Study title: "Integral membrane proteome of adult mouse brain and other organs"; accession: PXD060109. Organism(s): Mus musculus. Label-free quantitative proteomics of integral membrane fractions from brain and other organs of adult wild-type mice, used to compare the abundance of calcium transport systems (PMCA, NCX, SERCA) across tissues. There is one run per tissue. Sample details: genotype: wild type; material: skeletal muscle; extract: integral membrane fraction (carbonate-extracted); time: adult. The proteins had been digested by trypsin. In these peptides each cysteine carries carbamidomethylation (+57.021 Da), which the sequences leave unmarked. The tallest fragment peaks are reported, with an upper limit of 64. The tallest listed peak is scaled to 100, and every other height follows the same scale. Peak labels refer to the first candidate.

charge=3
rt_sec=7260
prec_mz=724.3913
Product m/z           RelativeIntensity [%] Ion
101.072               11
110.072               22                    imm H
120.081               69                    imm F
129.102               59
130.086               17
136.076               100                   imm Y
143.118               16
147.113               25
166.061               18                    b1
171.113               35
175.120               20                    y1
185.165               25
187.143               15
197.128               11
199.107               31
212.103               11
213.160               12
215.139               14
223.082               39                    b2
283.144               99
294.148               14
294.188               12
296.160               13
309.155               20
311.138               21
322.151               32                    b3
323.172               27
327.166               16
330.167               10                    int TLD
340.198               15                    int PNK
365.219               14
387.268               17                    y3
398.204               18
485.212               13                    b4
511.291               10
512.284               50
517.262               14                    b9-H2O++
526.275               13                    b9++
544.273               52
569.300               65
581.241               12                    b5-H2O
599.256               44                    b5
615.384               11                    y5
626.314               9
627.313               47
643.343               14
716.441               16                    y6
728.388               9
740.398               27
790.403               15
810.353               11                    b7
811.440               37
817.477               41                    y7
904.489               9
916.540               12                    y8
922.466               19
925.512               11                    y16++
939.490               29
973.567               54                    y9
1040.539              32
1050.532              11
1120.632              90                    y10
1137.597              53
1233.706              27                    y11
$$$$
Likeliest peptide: [Formyl]-HGVYNPNKIFGVTTLDIVR, highly likely
Mods: formylation on the N-terminus; Elemental formula: C99H155N27O28; Precursor error: -0.7 ppm; Intensity explained: 41%; Cleavages seen: 15 of 18; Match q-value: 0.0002; Taxon: Mus musculus; Order taken from the database: P6-N7, L15-D16, I17-V18